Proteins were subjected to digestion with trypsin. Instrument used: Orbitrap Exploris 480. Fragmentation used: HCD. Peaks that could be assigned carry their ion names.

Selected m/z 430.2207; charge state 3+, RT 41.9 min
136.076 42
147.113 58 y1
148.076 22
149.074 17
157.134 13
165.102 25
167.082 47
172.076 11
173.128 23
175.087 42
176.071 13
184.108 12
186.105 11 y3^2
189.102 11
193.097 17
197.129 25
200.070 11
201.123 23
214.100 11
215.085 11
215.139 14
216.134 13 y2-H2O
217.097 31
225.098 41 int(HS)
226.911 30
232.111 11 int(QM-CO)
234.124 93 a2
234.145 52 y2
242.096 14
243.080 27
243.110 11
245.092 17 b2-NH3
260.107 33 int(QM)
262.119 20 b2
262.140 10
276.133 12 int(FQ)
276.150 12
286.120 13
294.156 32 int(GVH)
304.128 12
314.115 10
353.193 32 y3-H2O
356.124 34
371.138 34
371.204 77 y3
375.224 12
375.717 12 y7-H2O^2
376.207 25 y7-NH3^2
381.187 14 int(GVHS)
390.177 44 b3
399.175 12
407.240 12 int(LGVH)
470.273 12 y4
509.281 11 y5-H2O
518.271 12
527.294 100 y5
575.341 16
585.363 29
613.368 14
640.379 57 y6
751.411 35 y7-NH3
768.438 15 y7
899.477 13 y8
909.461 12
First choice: NFQMQLGVHSK
Probability correct: 99%
Modified residues: none; Formula: C56H89N17O16S; Calculated monoisotopic mass: 1287.6394 Da; Error: +0.7 ppm; Share of listed intensity explained: 54%; Bond coverage: 9 of 10; Measured neutral mass: 1287.640 Da; Order taken from the database: N1-F2